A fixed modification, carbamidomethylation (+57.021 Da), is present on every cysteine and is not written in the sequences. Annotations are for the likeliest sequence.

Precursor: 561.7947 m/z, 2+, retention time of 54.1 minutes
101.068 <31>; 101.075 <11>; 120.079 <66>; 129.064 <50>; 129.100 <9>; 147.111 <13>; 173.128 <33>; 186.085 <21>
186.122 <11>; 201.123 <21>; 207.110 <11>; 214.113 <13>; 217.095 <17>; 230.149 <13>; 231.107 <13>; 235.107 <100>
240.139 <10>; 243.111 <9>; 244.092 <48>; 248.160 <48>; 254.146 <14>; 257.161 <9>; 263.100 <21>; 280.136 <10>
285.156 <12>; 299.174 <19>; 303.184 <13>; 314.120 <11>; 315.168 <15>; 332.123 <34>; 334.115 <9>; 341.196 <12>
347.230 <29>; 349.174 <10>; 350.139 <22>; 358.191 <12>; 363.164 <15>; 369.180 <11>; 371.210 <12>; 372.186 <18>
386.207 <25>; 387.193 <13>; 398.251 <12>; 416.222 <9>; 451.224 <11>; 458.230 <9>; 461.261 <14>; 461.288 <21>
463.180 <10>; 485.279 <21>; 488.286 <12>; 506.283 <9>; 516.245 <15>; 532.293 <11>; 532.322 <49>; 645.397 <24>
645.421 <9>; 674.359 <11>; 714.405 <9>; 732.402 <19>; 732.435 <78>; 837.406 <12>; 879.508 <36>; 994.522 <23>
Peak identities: imm. F = 120.079 | b2 = 129.064 | y1 = 147.111 | y2-H2O = 230.149 | b3 = 244.092 | y2 = 248.160 | internal ANV = 285.156 | internal LAN = 299.174 | internal NVT = 315.168 | y3 = 347.230 | internal SLAN = 386.207 | y6 = 645.397 | y7-H2O = 714.405 | y7 = 732.435 | y8 = 879.508 | y9 = 994.522
Ranking:
  GADFSLANVTK [99%]
Mods: none; Molecular formula: C49H79N13O17; Error: +2.8 ppm; Explained intensity: 38%; Bond coverage: 7 of 10; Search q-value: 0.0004

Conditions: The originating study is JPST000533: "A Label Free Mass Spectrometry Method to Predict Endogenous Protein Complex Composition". Sample: Arabidopsis thaliana. The proteins had been digested by trypsin.